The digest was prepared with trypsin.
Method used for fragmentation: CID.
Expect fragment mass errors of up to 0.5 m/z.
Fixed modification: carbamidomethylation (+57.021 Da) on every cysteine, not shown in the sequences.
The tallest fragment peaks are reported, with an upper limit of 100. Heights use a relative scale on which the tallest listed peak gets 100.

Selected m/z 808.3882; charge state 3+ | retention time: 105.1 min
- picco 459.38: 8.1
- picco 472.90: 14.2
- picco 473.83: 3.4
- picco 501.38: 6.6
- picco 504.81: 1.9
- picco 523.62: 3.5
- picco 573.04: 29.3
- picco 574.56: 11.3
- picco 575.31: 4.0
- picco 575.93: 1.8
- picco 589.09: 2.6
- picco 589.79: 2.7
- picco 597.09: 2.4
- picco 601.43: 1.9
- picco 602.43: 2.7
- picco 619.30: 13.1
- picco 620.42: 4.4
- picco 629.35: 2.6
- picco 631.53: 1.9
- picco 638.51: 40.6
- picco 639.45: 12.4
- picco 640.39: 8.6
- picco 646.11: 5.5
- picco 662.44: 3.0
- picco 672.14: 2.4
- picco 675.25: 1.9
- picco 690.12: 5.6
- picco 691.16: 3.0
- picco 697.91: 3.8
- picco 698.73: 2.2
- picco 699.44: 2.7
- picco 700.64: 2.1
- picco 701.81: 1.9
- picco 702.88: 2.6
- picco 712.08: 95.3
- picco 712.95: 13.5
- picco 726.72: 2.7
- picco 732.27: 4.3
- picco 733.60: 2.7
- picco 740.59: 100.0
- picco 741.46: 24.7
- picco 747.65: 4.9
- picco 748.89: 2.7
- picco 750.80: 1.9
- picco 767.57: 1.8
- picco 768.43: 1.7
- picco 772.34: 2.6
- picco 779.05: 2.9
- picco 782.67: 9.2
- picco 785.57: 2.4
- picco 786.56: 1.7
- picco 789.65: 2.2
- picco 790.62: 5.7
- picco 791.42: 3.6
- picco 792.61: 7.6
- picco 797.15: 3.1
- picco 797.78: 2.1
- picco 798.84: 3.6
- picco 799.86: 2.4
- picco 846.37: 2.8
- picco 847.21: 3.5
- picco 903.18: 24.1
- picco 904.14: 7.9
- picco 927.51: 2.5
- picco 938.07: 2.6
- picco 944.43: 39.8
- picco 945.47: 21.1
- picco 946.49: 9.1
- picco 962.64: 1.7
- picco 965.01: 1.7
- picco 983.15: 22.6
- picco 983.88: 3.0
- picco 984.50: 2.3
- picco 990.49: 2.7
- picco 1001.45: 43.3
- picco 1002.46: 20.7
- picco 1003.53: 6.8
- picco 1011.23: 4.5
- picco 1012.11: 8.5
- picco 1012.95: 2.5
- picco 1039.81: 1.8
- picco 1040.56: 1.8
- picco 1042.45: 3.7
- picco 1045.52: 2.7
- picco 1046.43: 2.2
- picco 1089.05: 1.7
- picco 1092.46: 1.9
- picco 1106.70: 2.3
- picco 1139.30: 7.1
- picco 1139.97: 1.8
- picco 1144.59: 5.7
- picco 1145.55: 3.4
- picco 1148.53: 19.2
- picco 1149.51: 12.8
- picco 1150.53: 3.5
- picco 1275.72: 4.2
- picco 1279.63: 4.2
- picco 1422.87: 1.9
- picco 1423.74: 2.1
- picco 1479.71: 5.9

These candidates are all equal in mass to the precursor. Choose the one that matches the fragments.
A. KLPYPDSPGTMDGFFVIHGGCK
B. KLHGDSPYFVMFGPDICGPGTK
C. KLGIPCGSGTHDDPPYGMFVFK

B, peptide KLHGDSPYFVMFGPDICGPGTK.

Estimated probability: 0.99
Fragment annotation: 459.38: y5 | 472.90: y9++ | 573.04: b10++ | 574.56: y11++ | 619.30: y6 | 620.42: y6 13C | 638.51: b11++ | 712.08: b12++ | 740.59: b13++ | 846.37: b15++ | 903.18: b16++ | 944.43: y9 | 945.47: y9 13C | 983.15: b17++ | 1001.45: y10 | 1002.46: y10 13C | 1045.52: b9 | 1046.43: b9 13C | 1144.59: b10 | 1145.55: b10 13C | 1148.53: y11 | 1149.51: y11 13C | 1275.72: b11 | 1279.63: y12 | 1479.71: b13